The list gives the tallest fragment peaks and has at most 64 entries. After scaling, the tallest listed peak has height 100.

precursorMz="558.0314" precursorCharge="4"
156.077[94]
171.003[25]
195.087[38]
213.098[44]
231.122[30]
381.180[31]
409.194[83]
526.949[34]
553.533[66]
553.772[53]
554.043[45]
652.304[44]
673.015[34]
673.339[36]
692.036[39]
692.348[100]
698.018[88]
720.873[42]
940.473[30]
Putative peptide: RHDWGHEKQRKHNLGHGH
Probability correct: 90%
Mass error: +0.2 ppm
Explained intensity: 55%
Bonds covered: 6 of 17
From protein: Kininogen-1 (KNG1, P01042)
Position in protein: 428-445
Organism: Homo sapiens
Annotated peaks:
m/z 156.077: y1
m/z 409.194: b3
m/z 553.533: precursor-H2O(4+)
m/z 553.772: precursor-NH3(4+)
m/z 213.098: y2
m/z 652.304: b5
m/z 720.873: y12(2+)
m/z 195.087: y2-H2O
m/z 673.015: b16(3+)
m/z 940.473: b15(2+)

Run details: The biological source of the sample is Homo sapiens. Experimental condition: material: blood serum; clinical group: healthy; extract: endogenous peptides (below 10 kDa ultrafiltrate, C18 desalted). Data were acquired on peptides that had not been treated with a protease. Instrument used: Q Exactive HF.